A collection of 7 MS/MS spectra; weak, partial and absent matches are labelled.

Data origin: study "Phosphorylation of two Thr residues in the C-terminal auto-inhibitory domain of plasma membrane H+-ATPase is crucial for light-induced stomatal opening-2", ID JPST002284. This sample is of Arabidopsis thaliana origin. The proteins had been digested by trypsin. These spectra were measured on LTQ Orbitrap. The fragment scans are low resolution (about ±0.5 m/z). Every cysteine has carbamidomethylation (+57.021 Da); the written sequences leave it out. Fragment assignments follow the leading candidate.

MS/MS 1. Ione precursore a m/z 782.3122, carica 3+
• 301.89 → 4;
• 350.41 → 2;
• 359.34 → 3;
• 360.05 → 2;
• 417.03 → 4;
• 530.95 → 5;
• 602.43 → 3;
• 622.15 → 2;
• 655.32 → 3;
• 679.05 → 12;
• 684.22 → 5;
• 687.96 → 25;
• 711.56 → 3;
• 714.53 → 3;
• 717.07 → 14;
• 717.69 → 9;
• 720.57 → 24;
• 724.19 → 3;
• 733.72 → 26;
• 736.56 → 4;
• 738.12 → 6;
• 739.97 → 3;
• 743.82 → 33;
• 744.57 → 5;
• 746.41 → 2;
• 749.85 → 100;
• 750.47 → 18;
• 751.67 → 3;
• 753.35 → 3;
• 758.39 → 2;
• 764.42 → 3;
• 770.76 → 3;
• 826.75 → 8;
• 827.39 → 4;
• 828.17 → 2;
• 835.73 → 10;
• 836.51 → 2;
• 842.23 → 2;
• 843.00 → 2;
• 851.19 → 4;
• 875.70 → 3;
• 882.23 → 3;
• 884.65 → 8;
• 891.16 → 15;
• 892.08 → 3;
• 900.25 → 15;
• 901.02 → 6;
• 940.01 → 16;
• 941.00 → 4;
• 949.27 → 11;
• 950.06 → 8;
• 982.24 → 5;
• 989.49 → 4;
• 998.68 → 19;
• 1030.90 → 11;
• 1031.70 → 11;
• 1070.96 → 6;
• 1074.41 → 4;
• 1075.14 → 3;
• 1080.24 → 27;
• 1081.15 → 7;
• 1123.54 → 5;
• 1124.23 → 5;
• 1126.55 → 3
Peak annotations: y5 at 602.43 | y9^2+ at 530.95 | y11^2+ +S[Phospho]E at 679.05 | y12^2+ +D at 736.56 | y16^2+ at 998.68 | y17^2+ +Y at 1080.24 | y17^3+ at 720.57 | y18^2+ +S at 1123.54 | b18^3+ at 733.72 | y14-H3PO4^2+ at 835.73 | y15-H2O^2+ at 940.01 | y17-H3PO4^2+ at 1030.90 | y18-H3PO4^2+ at 1074.41 | y15^2+ or y16-H3PO4^2+ at 949.27 | p-H3PO4^3+ at 749.85
Candidate: VSYVES[Phospho]EDS[Phospho]EDIDDGKNRK (high, 98%)
PTMs: phosphorylation on S6 and phosphorylation on S9
Error: +0.1 ppm
Intensity explained: 48%
Backbone bonds with an ion: 8 of 18
Measured neutral mass: 2343.915 Da

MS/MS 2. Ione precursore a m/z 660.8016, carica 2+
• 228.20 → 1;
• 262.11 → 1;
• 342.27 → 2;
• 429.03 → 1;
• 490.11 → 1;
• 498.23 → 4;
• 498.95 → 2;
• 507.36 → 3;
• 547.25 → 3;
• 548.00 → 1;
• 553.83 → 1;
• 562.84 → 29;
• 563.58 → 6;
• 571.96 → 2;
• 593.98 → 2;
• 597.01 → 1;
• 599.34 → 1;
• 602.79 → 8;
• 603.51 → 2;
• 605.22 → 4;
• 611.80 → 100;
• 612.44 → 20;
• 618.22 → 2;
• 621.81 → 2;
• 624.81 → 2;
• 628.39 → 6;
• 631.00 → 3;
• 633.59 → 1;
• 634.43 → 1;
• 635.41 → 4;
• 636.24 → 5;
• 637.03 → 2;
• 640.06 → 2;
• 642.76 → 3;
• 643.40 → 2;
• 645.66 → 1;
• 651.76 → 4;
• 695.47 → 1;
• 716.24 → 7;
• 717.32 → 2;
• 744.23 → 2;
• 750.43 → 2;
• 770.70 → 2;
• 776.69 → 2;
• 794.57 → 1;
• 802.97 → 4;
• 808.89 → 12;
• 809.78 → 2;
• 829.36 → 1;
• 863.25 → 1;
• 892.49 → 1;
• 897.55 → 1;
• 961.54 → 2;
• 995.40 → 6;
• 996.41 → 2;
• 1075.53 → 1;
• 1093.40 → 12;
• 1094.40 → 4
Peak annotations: y6 at 716.24 | y9 +PS[Phospho]L at 1093.40 | y9^2+ at 547.25 | b5 at 605.22 | y9-H3PO4 at 995.40 | y9-H3PO4^2+ at 498.23 | b5-H3PO4 at 507.36 | p-H3PO4^2+ at 611.80 | p-H2O^2+ at 651.76 | y6 13C at 717.32
Candidate: KVPS[Phospho]LSSLS[Phospho]SR (medium, 80%) or KVPS[Phospho]LSSLSS[Phospho]R (very low, 15%)
The fragments leave the site open.
Measured neutral mass: 1319.589 Da

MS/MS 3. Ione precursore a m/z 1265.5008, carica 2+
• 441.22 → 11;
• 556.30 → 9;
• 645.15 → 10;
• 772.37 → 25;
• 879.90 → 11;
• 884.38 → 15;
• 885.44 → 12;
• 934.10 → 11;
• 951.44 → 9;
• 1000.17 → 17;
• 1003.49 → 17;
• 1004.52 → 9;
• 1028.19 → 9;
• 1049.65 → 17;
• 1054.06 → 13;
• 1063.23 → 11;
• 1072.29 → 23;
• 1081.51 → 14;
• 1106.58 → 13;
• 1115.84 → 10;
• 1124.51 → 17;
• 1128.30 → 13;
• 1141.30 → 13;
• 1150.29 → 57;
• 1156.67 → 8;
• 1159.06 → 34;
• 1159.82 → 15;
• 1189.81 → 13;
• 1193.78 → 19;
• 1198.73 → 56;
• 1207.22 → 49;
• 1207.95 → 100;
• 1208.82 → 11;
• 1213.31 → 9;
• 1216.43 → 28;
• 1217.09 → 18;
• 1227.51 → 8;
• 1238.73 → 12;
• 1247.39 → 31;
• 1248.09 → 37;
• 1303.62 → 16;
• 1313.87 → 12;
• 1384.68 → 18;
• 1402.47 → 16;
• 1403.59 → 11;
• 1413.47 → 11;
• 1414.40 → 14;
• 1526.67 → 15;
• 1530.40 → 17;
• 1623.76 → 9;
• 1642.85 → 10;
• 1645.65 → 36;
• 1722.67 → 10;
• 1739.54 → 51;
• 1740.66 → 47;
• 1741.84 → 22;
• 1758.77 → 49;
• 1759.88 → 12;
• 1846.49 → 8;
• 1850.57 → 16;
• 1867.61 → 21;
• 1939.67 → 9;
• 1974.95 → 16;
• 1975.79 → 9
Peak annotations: y4 at 441.22 | y5 +D at 556.30 | y7 +SE at 772.37 | y9 +DL at 1000.17 | y10 +Q at 1128.30 | y11 +V at 1227.51 | y13 +GE at 1413.47 | y16 +PDN at 1739.54 | y17 +K at 1867.61 | y19^2+ +TE at 1049.65 | b9 at 1003.49 | b12 +NGE at 1303.62 | b13 +V at 1402.47 | b14 +Q at 1530.40 | b15 +D at 1645.65 | b16 +L at 1758.77 | b16^2+ at 879.90 | b18 +SE at 1974.95 | b21^2+ +DAS at 1124.51 | b22^2+ +S[Phospho] at 1207.95 | y16-NH3 at 1722.67 | y17-NH3 at 1850.57 | b6-H2O at 645.15 | b22-H3PO4^2+ at 1159.06 | p-H3PO4^2+ at 1216.43 | b9 13C at 1004.52 | b13 13C at 1403.59 | y16 13C at 1740.66 | b16 13C at 1759.88 | b18 13C at 1975.79
Candidate: ESSETEKPDNGEVQDLSEDASS[Phospho]P (fairly high, 90%) or ESSETEKPDNGEVQDLSEDAS[Phospho]SP (very low, 5%)
The fragments leave the site open.
PTMs: phosphorylation on S22
Error: -1.8 ppm
Intensity explained: 52%
Backbone bonds with an ion: 14 of 22
Measured neutral mass: 2528.987 Da

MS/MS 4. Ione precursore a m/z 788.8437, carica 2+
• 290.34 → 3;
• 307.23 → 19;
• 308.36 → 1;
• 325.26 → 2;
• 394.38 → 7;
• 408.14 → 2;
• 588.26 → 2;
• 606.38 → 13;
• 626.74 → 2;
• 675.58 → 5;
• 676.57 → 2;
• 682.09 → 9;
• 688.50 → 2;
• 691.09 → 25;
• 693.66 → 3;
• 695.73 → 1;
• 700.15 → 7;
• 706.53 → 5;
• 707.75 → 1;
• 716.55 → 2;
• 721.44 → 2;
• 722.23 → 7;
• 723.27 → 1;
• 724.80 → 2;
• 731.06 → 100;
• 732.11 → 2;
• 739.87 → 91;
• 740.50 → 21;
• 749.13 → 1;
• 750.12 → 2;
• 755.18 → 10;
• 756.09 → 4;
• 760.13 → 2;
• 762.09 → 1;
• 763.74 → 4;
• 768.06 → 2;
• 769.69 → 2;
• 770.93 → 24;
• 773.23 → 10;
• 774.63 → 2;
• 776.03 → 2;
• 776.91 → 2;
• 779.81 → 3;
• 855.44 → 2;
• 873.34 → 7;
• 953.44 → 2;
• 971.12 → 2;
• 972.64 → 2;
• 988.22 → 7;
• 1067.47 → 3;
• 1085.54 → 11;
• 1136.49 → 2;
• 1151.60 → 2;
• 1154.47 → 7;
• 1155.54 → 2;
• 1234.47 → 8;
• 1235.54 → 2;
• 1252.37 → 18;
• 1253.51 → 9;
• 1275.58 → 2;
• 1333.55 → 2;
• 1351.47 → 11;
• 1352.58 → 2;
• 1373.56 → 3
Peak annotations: y6 at 606.38 | y7 +S[Phospho] at 773.23 | y9 +SQ at 988.22 | y10 +P at 1085.54 | y11 +S[Phospho] at 1252.37 | y12 +V at 1351.47 | b12 at 1373.56 | y6-H2O at 588.26 | y7-H2O at 755.18 | y10-H2O at 1067.47 | y11-H3PO4 at 1154.47 | y11-H2O at 1234.47 | b3-H2O at 307.23 | b4-H3PO4 at 394.38 | b8-H3PO4 at 873.34 | b12-H3PO4 at 1275.58 | p-H3PO4^2+ at 739.87 | p-H2O^2+ at 779.81 | y7-H2O 13C at 756.09 | y11-H3PO4 13C at 1155.54 | y11-H2O 13C at 1235.54 | y12 13C at 1352.58
Candidate: KPVS[Phospho]PSQS[Phospho]PTGFGK (fairly high, 90%) or KPVSPS[Phospho]QS[Phospho]PTGFGK (very low, 5%)
The fragments leave the site open.
PTMs: phosphorylation on S4 and phosphorylation on S8
Error: -0.4 ppm
Intensity explained: 47%
Backbone bonds with an ion: 7 of 13
Measured neutral mass: 1575.673 Da

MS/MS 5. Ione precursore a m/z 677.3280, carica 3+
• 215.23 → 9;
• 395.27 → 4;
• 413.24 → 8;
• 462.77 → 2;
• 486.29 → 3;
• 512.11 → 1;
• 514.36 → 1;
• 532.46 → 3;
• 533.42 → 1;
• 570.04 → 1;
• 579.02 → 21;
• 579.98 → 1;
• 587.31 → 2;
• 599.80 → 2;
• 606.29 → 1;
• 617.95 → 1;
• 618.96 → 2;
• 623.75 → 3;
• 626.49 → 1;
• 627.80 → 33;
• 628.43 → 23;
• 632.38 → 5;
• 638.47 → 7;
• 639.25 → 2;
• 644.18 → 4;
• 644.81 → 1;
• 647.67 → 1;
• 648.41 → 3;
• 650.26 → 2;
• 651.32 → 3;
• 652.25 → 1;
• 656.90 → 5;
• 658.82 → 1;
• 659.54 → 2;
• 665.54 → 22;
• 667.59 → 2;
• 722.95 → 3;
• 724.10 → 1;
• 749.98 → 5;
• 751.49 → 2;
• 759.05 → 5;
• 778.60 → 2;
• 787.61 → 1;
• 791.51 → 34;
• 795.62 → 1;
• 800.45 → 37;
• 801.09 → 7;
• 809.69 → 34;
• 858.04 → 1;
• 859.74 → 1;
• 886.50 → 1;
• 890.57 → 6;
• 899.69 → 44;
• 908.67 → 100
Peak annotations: y2 +PV at 215.23 | y4 +PT at 413.24 | y8 at 800.45 | b5 at 638.47 | b12^2+ at 651.32 | b14^2+ +NT at 759.05 | b15^2+ +T at 809.69 | b17^2+ +PT at 908.67 | y4-H2O at 395.27 | b13-H3PO4^2+ at 659.54 | b14-H2O^2+ at 749.98 | b17-H2O^2+ at 899.69
Candidate: RVEPRSPS[Phospho]PSGANTTPTPV (low, 45%) or RVEPRS[Phospho]PSPSGANTTPTPV (very low, 30%) or RVEPRSPSPS[Phospho]GANTTPTPV (very low, 20%)
The fragments leave the site open.
Source protein: Ammonium transporter 1 member 1 (AMT1-1, P54144)
Organism: Arabidopsis thaliana
Measured neutral mass: 2028.962 Da

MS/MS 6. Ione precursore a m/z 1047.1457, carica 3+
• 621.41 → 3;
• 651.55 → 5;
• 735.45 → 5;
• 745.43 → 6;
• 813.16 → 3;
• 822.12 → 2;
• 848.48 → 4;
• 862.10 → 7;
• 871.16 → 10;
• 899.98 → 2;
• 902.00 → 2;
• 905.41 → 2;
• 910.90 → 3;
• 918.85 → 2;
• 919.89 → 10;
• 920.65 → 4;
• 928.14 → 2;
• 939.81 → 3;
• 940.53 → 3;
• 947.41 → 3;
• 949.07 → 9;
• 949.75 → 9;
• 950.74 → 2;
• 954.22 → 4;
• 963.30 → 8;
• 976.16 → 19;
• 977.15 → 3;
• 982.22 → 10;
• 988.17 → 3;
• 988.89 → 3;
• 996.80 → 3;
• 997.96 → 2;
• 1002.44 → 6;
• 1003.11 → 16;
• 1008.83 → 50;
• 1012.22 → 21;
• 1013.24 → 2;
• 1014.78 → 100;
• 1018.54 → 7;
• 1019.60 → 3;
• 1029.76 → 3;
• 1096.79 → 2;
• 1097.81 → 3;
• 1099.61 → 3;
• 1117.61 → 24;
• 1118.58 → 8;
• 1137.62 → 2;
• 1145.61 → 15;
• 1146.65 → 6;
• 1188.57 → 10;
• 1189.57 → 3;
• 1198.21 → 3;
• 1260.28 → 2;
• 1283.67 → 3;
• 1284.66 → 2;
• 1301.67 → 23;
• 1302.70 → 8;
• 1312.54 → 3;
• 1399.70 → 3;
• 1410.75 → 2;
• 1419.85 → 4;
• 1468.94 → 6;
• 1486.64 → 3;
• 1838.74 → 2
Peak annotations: y7 at 621.41 | y8 +N at 735.45 | y9 +L at 848.48 | y10 +T at 949.75 | y12 +PV at 1145.61 | y15 +S[Phospho]SS at 1486.64 | y19 at 1838.74 | y19^2+ at 919.89 | y21^2+ +AI at 1012.22 | y25^2+ at 1198.21 | b6 at 745.43 | b8 +TT at 947.41 | b9 +A at 1018.54 | b10 +V at 1117.61 | b11 +A at 1188.57 | b12 +I at 1301.67 | b24^2+ at 1260.28 | y19-H3PO4^2+ at 871.16 | y21-H2O^2+ at 1003.11 | b10-H2O at 1099.61 | b12-H2O at 1283.67 | b17-H3PO4^2+ at 862.10 | b17-H2O^2+ at 902.00 | b18-H3PO4^2+ at 905.41 | b19-H3PO4^2+ at 949.07 | b22-H3PO4^2+ at 1097.81 | b22-H2O^2+ at 1137.62 | b29-H3PO4^2+ at 1419.85 | p-H3PO4^3+ at 1014.78 | y10 13C at 950.74 | b9 13C at 1019.60 | b10 13C at 1118.58 | b11 13C at 1189.57
Candidate: KKDEEDTTAVAIGGS[Phospho]AS[Phospho]SSPVTLNGGGFVGK (very low, 35%) or KKDEEDTTAVAIGGS[Phospho]ASSS[Phospho]PVTLNGGGFVGK (very low, 30%) or KKDEEDTTAVAIGGS[Phospho]ASS[Phospho]SPVTLNGGGFVGK (very low, 15%) or KKDEEDTTAVAIGGSAS[Phospho]SS[Phospho]PVTLNGGGFVGK (very low, 10%)
The fragments leave the site open.
Source protein: Serine/threonine-protein kinase 52 (CBC2, Q9FGB1)
Organism: Arabidopsis thaliana
Measured neutral mass: 3138.415 Da

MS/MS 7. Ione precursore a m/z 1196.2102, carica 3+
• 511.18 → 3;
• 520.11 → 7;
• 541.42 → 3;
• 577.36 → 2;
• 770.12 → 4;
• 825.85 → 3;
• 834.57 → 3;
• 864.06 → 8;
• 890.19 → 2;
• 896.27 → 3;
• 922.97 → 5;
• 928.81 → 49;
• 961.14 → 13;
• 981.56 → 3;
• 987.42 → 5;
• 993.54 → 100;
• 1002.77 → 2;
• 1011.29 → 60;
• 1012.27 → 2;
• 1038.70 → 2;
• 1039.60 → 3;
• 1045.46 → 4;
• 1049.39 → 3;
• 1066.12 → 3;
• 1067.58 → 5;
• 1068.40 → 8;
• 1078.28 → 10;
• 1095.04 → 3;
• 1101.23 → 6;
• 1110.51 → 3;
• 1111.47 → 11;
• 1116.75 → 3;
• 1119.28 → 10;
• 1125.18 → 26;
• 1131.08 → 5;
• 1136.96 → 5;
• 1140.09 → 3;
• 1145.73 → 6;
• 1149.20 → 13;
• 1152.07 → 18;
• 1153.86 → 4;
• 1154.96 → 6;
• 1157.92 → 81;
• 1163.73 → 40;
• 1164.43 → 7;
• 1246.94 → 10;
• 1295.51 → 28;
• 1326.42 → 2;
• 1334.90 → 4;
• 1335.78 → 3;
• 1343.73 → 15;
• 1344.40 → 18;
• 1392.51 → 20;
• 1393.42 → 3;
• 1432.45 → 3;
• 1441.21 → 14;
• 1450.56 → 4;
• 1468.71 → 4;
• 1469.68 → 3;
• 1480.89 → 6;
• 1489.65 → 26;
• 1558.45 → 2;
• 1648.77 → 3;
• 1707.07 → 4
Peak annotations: y4 at 541.42 | y8 at 1038.70 | y9^2+ +D at 577.36 | y13^2+ at 834.57 | y16^2+ +PQQ at 1011.29 | y17^2+ +L at 1067.58 | y18^2+ +S at 1111.47 | y21^2+ +PSS at 1246.94 | y22^2+ +P at 1295.51 | y23^2+ +P at 1343.73 | y24^2+ +P at 1392.51 | y24^3+ at 928.81 | y25^2+ +P at 1441.21 | y26^2+ +P at 1489.65 | y26^3+ at 993.54 | b15-H3PO4 at 1468.71 | y28^3+ or b10-NH3 at 1078.28 | p-H3PO4^3+ at 1163.73 | b15-H3PO4 13C at 1469.68
Candidate: S[Phospho]TSSS[Phospho]PPPPPPSSSLPQQEQEQDQQQLPLRR (very low, 30%) or STS[Phospho]SS[Phospho]PPPPPPSSSLPQQEQEQDQQQLPLRR (very low, 15%) or STSS[Phospho]S[Phospho]PPPPPPSSSLPQQEQEQDQQQLPLRR (very low, 10%) or S[Phospho]TSS[Phospho]SPPPPPPSSSLPQQEQEQDQQQLPLRR (very low, 10%) or other (very low, 35%)
The fragments leave the site open.
Measured neutral mass: 3585.609 Da